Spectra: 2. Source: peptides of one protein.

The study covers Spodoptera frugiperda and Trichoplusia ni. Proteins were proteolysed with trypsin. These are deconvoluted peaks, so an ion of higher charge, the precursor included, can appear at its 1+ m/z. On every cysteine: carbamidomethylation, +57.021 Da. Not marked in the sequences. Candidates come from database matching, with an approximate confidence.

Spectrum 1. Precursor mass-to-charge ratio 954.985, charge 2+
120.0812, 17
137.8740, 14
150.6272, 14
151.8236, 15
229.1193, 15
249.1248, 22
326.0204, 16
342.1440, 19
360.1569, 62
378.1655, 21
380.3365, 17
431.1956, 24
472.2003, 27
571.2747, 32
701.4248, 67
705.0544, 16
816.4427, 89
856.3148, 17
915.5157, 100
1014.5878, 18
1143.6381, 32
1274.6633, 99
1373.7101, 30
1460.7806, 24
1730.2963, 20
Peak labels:
701.4248  y7
816.4427  y8 +N[Deamidated]
915.5157  y9 +V
1014.5878  y10 +V
1143.6381  y11 +E
1274.6633  y12 +M
1373.7101  y13 +V
1460.7806  y14 +S
378.1655  b3 +EFT
360.1569  b3-H2O
431.1956  b4-H2O
249.1248  a2
229.1193  internal EV
120.0812  Imm-F
Top hit: EFTASVMEVVN[Deamidated]GDALVVK - near certain

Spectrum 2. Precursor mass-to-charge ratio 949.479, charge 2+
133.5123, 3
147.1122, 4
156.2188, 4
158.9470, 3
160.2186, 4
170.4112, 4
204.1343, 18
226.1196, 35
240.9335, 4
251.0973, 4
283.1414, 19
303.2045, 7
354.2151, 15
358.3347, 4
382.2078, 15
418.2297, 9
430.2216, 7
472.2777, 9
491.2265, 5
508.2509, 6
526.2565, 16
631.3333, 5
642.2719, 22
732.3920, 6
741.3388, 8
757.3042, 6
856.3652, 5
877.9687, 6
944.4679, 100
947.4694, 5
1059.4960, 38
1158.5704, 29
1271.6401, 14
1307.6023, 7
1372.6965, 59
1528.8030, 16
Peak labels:
147.1122  y1 +K
204.1343  y2 +G
303.2045  y3 +V
418.2297  y4 +D
631.3333  y6 +NV
732.3920  y7 +T
944.4679  y9 +PN[Deamidated]
1059.4960  y10 +D
1158.5704  y11 +V
1271.6401  y12 +L
1372.6965  y13 +T
1528.8030  y15 +GV
526.2565  b6
508.2509  b6-H2O
226.1196  internal PQ
283.1414  internal PQG
382.2078  internal PQGV
642.2719  internal PN[Deamidated]TNVD
Top hit: GSPQGVTLVDPN[Deamidated]TNVDVGK - very likely

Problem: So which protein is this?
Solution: Staphylococcal nuclease domain-containing protein 1 (LOC113498757, A0A7E5W287, Trichoplusia ni).

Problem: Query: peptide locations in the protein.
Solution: EFTASVMEVVNGDALVVK (326-343), GSPQGVTLVDPNTNVDVGK (820-838).

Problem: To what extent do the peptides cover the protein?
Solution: Residue count: 37 covered of 895 total (4%).